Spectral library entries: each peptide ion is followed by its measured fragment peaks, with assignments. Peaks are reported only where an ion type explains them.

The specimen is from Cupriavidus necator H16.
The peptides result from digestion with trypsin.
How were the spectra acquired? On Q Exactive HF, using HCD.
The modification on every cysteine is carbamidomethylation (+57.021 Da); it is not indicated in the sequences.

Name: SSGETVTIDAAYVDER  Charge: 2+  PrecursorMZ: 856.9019
```text
'136.08': 4 (immonium Y),
'175.07': 4 (b(2)),
'175.12': 9 (y(1)),
'187.07': 9 (GE internal),
'201.12': 4 (TV internal),
'214.08': 7 (b(3)-H2O),
'270.11': 6 (GET-H2O internal),
'274.10': 6 (SGE internal),
'288.12': 8 (GET internal),
'333.14': 5 (a(4)),
'343.12': 5 (b(4)-H2O),
'361.14': 12 (b(4)),
'419.19': 8 (y(3)),
'444.17': 17 (b(5)-H2O),
'462.18': 11 (b(5)),
'518.26': 7 (y(4)),
'533.26': 5 (a(6)),
'543.24': 16 (b(6)-H2O),
'561.25': 9 (b(6)),
'644.29': 10 (b(7)-H2O),
'662.30': 6 (b(7)),
'681.32': 9 (y(5)),
'752.36': 17 (y(6)),
'757.37': 6 (b(8)-H2O),
'823.39': 36 (y(7)),
'921.40': 4 (y(8)-NH3),
'938.42': 100 (y(8)),
'1051.51': 42 (y(9)),
'1152.55': 92 (y(10)),
'1251.62': 23 (y(11)),
'1352.67': 15 (y(12))
```
Confidence: 99%

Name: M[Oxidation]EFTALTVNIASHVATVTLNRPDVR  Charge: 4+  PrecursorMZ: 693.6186
```text
'213.09': 6 (b(2)-CH4SO),
'215.14': 6 (LT internal),
'221.13': 5 (FT-CO internal),
'231.11': 5 (FT-H2O internal),
'249.09': 28 (a(2)),
'249.12': 6 (FT internal),
'259.07': 17 (b(2)-H2O),
'274.19': 100 (y(2)),
'277.09': 37 (b(2)),
'286.18': 6 (TAL internal),
'315.17': 5 (TVN internal),
'360.16': 10 (b(3)-CH4SO),
'424.15': 30 (b(3)),
'507.19': 5 (b(4)-H2O),
'621.35': 12 (y(11)^2+),
'621.68': 9 (y(17)^3+),
'654.70': 9 (y(18)^3+),
'670.89': 13 (y(12)^2+),
'677.62': 6 (precursor-CH4SO^4+),
'677.87': 11 (precursor-CH4SO^4+ isotope),
'678.12': 12 (precursor-CH4SO^4+ 2nd isotope),
'688.38': 16 (y(19)^3+),
'726.08': 12 (y(20)^3+),
'739.42': 16 (y(13)^2+),
'749.76': 9 (y(21)^3+),
'782.93': 26 (y(14)^2+),
'783.44': 31 (y(22)^3+),
'818.45': 61 (y(15)^2+),
'874.99': 21 (y(16)^2+),
'932.01': 54 (y(17)^2+),
'981.55': 30 (y(18)^2+),
'1032.07': 34 (y(19)^2+),
'1088.61': 9 (y(20)^2+),
'1124.13': 6 (y(21)^2+)
```
Confidence: 99%

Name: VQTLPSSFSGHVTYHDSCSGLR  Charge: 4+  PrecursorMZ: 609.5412
```text
'175.12': 8 (y(1)),
'185.09': 14 (PS internal),
'187.14': 54 (TL-CO internal),
'200.14': 6 (a(2)),
'211.11': 24 (b(2)-NH3),
'212.10': 5 (QT-H2O internal),
'215.14': 19 (TL internal),
'228.13': 49 (b(2)),
'230.11': 6 (QT internal),
'254.11': 7 (PSS-H2O internal),
'272.12': 5 (PSS internal),
'311.17': 17 (b(3)-H2O),
'329.18': 18 (b(3)),
'424.26': 5 (b(4)-H2O),
'466.21': 12 (y(8)^2+),
'547.74': 5 (y(9)^2+),
'592.29': 5 (y(5)),
'598.26': 12 (y(10)^2+),
'603.94': 8 (y(16)^3+),
'632.95': 8 (y(17)^3+),
'647.80': 5 (y(11)^2+),
'665.30': 100 (y(18)^3+),
'679.32': 19 (y(6)),
'716.33': 8 (y(12)^2+),
'744.84': 12 (y(13)^2+),
'788.35': 21 (y(14)^2+),
'794.35': 21 (y(7)),
'861.89': 16 (y(15)^2+),
'905.40': 39 (y(16)^2+),
'931.41': 18 (y(8)),
'939.91': 5 (y(17)-H2O^2+),
'948.92': 46 (y(17)^2+),
'988.44': 6 (y(18)-H2O^2+),
'997.45': 70 (y(18)^2+),
'1094.47': 10 (y(9)),
'1195.52': 22 (y(10)),
'1294.59': 7 (y(11))
```
Confidence: 99%

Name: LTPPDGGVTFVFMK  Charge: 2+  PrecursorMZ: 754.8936
```text
'104.05': 3 (immonium M),
'120.08': 11 (immonium F),
'129.10': 5 (y(1)-H2O),
'130.09': 3 (y(1)-NH3),
'147.11': 10 (y(1)),
'187.14': 4 (a(2)),
'213.09': 2 (PD internal),
'215.14': 3 (b(2)),
'249.12': 2 (TF internal),
'278.15': 8 (y(2)),
'310.14': 2 (PPD internal),
'425.22': 6 (y(3)),
'523.25': 3 (PPDGGV internal),
'524.29': 2 (y(4)),
'599.30': 15 (y(11)^2+),
'647.83': 100 (y(12)^2+),
'772.40': 3 (y(6)),
'1100.55': 5 (y(10)),
'1197.60': 11 (y(11)),
'1294.65': 5 (y(12))
```
Confidence: 99%